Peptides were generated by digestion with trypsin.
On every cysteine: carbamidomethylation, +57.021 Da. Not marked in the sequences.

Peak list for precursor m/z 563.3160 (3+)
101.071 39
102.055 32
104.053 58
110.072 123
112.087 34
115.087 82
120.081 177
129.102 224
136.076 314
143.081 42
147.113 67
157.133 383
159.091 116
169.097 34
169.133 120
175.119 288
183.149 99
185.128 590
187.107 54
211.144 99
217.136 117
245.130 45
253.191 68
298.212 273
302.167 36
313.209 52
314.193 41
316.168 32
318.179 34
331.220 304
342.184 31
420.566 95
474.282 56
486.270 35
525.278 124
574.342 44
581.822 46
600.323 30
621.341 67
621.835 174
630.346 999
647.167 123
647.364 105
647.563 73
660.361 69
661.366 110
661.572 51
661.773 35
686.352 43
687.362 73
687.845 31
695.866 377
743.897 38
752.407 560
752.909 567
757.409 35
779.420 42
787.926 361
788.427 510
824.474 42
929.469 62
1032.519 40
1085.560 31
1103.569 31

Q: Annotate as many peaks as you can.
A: 175.119 y1, 331.220 y2, 574.342 y4, 525.278 y8++, 581.822 y9++, 630.346 y10++, 695.866 y11++, 752.407 y12++, 787.926 y13++, 185.128 b2, 298.212 b3, 757.409 b13++, 313.209 y2-H2O, 314.193 y2-NH3, 686.352 y5-NH3, 1032.519 y8-NH3, 621.341 y10-H2O++, 621.835 y10-NH3++, 743.897 y12-NH3++, 779.420 y13-NH3++, 157.133 a2, 183.149 internal PL-CO, 211.144 internal PL, 217.136 internal LM-CO, 245.130 internal LM, 316.168 internal ALM, 342.184 internal LMP, 486.270 internal PLFQ, 101.071 immonium Q, 102.055 immonium E, 104.053 immonium M, 112.087 immonium R-NH3, 120.081 immonium F, 752.909 y12++ isotope, 788.427 y13++ isotope

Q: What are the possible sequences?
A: IALMPLFQAEKDRR (0.99)

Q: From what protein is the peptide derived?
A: NADH dehydrogenase [ubiquinone] 1 alpha subcomplex subunit 13 (Ndufa13, Q9ERS2), residues 69 to 82.